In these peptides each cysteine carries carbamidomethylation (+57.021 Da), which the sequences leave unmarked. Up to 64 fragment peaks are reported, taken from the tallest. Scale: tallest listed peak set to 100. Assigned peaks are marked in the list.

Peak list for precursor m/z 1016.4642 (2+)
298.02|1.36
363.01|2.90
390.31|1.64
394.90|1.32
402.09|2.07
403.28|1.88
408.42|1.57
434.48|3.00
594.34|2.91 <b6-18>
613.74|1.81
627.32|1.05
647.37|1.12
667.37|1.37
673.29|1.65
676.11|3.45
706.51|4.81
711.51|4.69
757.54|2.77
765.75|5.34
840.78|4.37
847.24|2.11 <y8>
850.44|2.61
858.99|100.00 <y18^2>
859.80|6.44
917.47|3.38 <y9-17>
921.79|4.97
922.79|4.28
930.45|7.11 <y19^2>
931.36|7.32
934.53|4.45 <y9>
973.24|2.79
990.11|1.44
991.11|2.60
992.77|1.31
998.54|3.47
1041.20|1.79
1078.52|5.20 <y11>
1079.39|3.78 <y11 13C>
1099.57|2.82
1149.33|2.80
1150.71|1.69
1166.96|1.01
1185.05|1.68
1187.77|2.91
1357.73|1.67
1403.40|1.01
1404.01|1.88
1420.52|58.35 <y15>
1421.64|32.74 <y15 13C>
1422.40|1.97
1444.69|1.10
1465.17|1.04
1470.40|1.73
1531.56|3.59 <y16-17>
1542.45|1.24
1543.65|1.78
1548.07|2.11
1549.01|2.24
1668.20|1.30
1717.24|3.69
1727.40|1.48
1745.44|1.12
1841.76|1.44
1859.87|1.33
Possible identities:
1) TAE[Methyl]PAQPSSASGSGNSDDAIR (confidence 0.90)
Calculated monoisotopic mass: 2030.9141 Da; Intensity explained: 64%; Bonds covered: 6 of 20; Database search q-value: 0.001; Protein match: Homeobox protein cut-like 1 (CUX1, P39880); Position in protein: 687-707; Measured neutral mass: 2030.914 Da; Stretches of unproven order: T1-A2, P4-Q6, P7-A10, S11-G12, G14-R21

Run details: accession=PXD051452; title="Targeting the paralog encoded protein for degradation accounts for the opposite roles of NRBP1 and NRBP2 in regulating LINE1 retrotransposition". Organism: Homo sapiens. The study asks how the paralogous pseudokinases NRBP1 and NRBP2 regulate LINE1 retrotransposition. Endogenous NRBP1/2 was immunoprecipitated from MCF-7 cells with an antibody recognising both proteins and compared with a normal rabbit IgG control, in three replicates, to define the interactome. Conditions of this sample: strain: MCF-7; material: cells; extract: immunoprecipitate, in-gel trypsin digest. enzyme=trypsin. Low-resolution MS/MS; allow 0.5 m/z on fragment masses.